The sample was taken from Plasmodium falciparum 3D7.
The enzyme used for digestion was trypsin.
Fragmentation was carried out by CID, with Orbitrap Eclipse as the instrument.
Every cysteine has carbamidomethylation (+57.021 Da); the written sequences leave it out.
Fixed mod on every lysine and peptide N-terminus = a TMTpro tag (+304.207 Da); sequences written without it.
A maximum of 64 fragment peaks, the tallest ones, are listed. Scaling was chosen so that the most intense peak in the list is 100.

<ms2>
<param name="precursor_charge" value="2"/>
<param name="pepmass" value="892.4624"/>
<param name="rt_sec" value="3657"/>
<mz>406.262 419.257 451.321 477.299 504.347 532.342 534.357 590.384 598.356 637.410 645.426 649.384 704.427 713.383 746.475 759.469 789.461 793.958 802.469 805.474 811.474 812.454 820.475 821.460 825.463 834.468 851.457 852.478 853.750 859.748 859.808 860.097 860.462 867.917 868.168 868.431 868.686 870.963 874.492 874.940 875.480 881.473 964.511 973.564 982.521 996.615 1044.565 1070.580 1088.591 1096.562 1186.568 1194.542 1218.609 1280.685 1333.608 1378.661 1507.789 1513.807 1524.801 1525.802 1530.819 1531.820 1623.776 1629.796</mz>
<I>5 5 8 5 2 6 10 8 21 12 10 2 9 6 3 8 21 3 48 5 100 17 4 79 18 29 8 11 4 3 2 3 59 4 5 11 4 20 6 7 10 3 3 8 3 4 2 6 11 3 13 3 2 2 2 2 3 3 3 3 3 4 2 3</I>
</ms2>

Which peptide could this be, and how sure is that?
TALNTS[+79.9663]VDM[+15.9949]K
ID confidence: 99%
Alternative assignments: none

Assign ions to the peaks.
406.262 b(1), 451.321 y(1), 477.299 b(2), 534.357 y(2)-CH4SO, 590.384 b(3), 598.356 y(2), 649.384 y(3)-CH4SO, 704.427 b(4), 713.383 y(3), 805.474 b(5), 812.454 y(4), 860.462 parent-CH4SO 2+, 874.492 b(6)-H3PO4, 881.473 y(5)-H3PO4, 973.564 b(7)-H3PO4, 982.521 y(6)-H3PO4, 1088.591 b(8)-H3PO4, 1096.562 y(7)-H3PO4, 1186.568 b(8), 1194.542 y(7), 1280.685 y(9)-H3PO4, 1333.608 b(9), 1378.661 y(9)